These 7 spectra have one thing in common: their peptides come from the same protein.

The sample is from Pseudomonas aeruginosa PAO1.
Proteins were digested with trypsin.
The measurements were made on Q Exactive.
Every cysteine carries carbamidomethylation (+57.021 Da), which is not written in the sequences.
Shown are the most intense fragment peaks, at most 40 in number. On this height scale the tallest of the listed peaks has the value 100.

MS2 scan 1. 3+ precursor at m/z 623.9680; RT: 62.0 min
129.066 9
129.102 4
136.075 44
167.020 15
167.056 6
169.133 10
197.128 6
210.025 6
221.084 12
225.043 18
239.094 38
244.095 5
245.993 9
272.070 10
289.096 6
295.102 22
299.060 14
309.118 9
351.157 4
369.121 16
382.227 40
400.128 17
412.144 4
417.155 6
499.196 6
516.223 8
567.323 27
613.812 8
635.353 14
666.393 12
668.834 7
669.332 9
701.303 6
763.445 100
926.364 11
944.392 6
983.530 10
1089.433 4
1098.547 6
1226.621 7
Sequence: QCQVQGADGYPVYTRK (confidence 99%)
Annotation: 129.066 int(GA) | 129.102 y(1)-H2O | 136.075 imm(Y) | 169.133 int(PV-CO) | 197.128 int(PV) | 244.095 int(GAD) | 272.070 b(2)-NH3 | 289.096 b(2) | 382.227 y(6)(2+) | 400.128 b(3)-NH3 | 417.155 b(3) | 499.196 b(4)-NH3 | 516.223 b(4) | 567.323 y(4) | 613.812 y(11)(2+) | 666.393 y(5) | 668.834 y(12)-H2O(2+) | 669.332 y(12)-NH3(2+) | 701.303 b(6) | 763.445 y(6) | 944.392 b(9) | 983.530 y(8) | 1089.433 b(10)-H2O | 1226.621 y(11)

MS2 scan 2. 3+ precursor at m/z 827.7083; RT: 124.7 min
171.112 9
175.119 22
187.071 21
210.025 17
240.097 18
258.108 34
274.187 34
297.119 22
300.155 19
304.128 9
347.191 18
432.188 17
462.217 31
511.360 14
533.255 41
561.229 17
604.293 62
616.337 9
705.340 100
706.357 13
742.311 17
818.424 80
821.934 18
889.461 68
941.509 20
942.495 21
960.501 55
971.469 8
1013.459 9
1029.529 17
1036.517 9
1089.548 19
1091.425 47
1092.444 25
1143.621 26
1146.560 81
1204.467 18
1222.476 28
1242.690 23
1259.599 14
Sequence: EQGYTYSFDMLGEAALTAADAEK (confidence 99%)
Annotation: 171.112 int(LG) | 187.071 int(GE) | 240.097 b(2)-H2O | 258.108 b(2) | 297.119 b(3)-H2O | 300.155 int(LGE) | 347.191 y(3) | 462.217 y(4) | 533.255 y(5) | 561.229 b(5)-H2O | 604.293 y(6) | 705.340 y(7) | 742.311 b(6) | 818.424 y(8) | 889.461 y(9) | 942.495 y(10)-H2O | 960.501 y(10) | 1089.548 y(11) | 1091.425 b(9) | 1146.560 y(12) | 1204.467 b(10)-H2O | 1222.476 b(10)

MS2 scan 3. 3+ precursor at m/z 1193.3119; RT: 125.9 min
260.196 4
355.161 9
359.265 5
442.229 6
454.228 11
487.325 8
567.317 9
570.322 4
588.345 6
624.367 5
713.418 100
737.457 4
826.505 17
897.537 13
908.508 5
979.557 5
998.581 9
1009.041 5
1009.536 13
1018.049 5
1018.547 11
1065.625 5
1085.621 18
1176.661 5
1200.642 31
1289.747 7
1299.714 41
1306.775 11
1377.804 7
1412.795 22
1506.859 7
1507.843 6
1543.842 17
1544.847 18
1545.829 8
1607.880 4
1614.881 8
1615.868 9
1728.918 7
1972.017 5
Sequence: QLAEKPGAIATLIAETGGQNAMIVDSTALPEQVIK (confidence 99%)
Annotation: 260.196 y(2) | 355.161 int(PEQ) | 359.265 y(3) | 442.229 b(4) | 454.228 int(PEQV) | 487.325 y(4) | 567.317 int(PEQVI) | 570.322 b(5) | 588.345 b(12)-H2O(2+) | 713.418 y(6) | 826.505 y(7) | 897.537 y(8) | 908.508 b(9) | 979.557 b(10) | 998.581 y(9) | 1009.041 b(21)-H2O(2+) | 1009.536 b(21)-NH3(2+) | 1018.049 b(21)(2+) | 1018.547 b(21)(2+) iso1 | 1085.621 y(10) | 1176.661 b(12)-NH3 | 1200.642 y(11) | 1289.747 b(13)-NH3 | 1299.714 y(12) | 1306.775 b(13) | 1377.804 b(14) | 1412.795 y(13) | 1506.859 b(15) | 1543.842 y(14) | 1544.847 y(14) iso1 | 1607.880 b(16) | 1614.881 y(15) | 1728.918 y(16)

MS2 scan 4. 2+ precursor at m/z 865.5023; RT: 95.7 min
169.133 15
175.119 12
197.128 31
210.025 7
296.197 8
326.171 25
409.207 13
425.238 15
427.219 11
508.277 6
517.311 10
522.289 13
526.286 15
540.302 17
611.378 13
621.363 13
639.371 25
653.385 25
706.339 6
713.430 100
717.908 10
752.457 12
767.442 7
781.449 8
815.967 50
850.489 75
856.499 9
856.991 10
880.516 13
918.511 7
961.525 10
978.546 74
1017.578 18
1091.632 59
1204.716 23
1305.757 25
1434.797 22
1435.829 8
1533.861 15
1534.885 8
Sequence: VPVETLIQHPVTQLR (confidence 99%)
Annotation: 169.133 a(2) | 175.119 y(1) | 197.128 b(2) | 296.197 b(3) | 326.171 int(PVE) | 425.238 b(4) | 427.219 int(PVET) | 508.277 b(5)-H2O | 517.311 y(4) | 526.286 b(5) | 540.302 int(PVETL) | 611.378 a(6) | 621.363 b(6)-H2O | 639.371 b(6) | 653.385 y(11)(2+) | 713.430 y(6) | 717.908 y(12)(2+) | 752.457 b(7) | 767.442 y(13)(2+) | 815.967 y(14)(2+) | 850.489 y(7) | 856.499 precursor-H2O(2+) | 856.991 precursor-NH3(2+) | 880.516 b(8) | 961.525 y(8)-NH3 | 978.546 y(8) | 1017.578 b(9) | 1091.632 y(9) | 1204.716 y(10) | 1305.757 y(11) | 1434.797 y(12) | 1533.861 y(13)

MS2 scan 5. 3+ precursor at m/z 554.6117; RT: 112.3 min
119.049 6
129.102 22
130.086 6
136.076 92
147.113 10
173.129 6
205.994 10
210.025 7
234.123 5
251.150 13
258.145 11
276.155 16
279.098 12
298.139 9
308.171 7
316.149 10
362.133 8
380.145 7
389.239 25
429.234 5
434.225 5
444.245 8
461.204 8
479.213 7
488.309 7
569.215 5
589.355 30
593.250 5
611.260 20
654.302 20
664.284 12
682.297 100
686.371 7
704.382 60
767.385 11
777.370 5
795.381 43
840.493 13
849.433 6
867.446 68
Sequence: LHGMGDALYDTVIEK (confidence 99%)
Annotation: 129.102 y(1)-H2O | 130.086 y(1)-NH3 | 136.076 imm(Y) | 147.113 y(1) | 251.150 b(2) | 258.145 y(2)-H2O | 276.155 y(2) | 279.098 int(YD) | 298.139 int(DTV-H2O) | 308.171 b(3) | 316.149 int(DTV) | 362.133 int(YDT-H2O) | 380.145 int(YDT) | 389.239 y(3) | 429.234 int(DTVI) | 434.225 y(7)(2+) | 479.213 int(YDTV) | 488.309 y(4) | 589.355 y(5) | 593.250 b(6)-H2O | 611.260 b(6) | 654.302 a(7) | 664.284 b(7)-H2O | 682.297 b(7) | 686.371 y(6)-H2O | 704.382 y(6) | 767.385 a(8) | 777.370 b(8)-H2O | 795.381 b(8) | 849.433 y(7)-H2O | 867.446 y(7)

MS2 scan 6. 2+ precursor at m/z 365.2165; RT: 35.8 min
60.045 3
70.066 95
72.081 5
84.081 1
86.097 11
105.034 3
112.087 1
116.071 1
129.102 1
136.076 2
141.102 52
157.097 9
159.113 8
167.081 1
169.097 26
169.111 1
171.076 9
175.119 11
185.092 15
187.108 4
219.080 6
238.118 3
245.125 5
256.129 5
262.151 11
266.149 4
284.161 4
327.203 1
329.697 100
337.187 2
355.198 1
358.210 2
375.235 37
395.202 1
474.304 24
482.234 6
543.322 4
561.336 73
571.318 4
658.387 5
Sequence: APSVISR (confidence 99%)
Annotation: 60.045 imm(S) | 70.066 imm(P) | 72.081 imm(V) | 86.097 imm(L/I) | 112.087 imm(R-NH3) | 141.102 a(2) | 157.097 int(PS-CO) | 159.113 int(SV-CO) | 167.081 int(PS-H2O) | 169.097 b(2) | 175.119 y(1) | 185.092 int(PS) | 187.108 int(SV) | 238.118 b(3)-H2O | 245.125 y(2)-NH3 | 256.129 b(3) | 262.151 y(2) | 266.149 int(PSV-H2O) | 284.161 int(PSV) | 327.203 a(4) | 329.697 y(6)(2+) | 337.187 b(4)-H2O | 355.198 b(4) | 358.210 y(3)-NH3 | 375.235 y(3) | 474.304 y(4) | 543.322 y(5)-H2O | 561.336 y(5) | 658.387 y(6)

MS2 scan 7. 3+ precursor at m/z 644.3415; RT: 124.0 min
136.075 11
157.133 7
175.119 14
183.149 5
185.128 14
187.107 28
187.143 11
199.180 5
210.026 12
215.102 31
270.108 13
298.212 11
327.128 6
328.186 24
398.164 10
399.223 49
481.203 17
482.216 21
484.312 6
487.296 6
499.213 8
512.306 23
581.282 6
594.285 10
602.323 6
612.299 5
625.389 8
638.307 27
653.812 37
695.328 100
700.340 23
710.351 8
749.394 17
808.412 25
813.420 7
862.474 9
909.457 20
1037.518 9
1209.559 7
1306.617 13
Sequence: DVIALLPGDGATLGGVFCR (confidence 99%)
Annotation: 157.133 int(IA-CO) | 175.119 y(1) | 185.128 int(IA) | 187.107 a(2) | 215.102 b(2) | 270.108 int(PGD) | 298.212 int(IAL) | 327.128 int(PGDG) | 328.186 b(3) | 398.164 int(PGDGA) | 399.223 b(4) | 482.216 y(3) | 484.312 a(5) | 499.213 int(PGDGAT) | 512.306 b(5) | 581.282 y(4) | 625.389 b(6) | 638.307 y(5) | 653.812 y(13)(2+) | 695.328 y(6) | 710.351 y(14)(2+) | 808.412 y(7) | 909.457 y(8) | 1037.518 y(10) | 1209.559 y(12) | 1306.617 y(13)
Looks chimeric with: AAGLSGEVEQQLFDALQR (3+), giving 487.296 y(4) | 602.323 y(5) | 749.394 y(6) | 862.474 y(7)

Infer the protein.
Bifunctional protein PutA (putA, Q9I5F6).

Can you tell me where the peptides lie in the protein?
APSVISR (156-162), EQGYTYSFDMLGEAALTAADAEK (205-227), QCQVQGADGYPVYTRK (371-386), LHGMGDALYDTVIEK (446-460), VPVETLIQHPVTQLR (503-517), DVIALLPGDGATLGGVFCR (760-778), QLAEKPGAIATLIAETGGQNAMIVDSTALPEQVIK (800-834).

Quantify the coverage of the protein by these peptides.
12% of the protein: 130 of 1060 residues.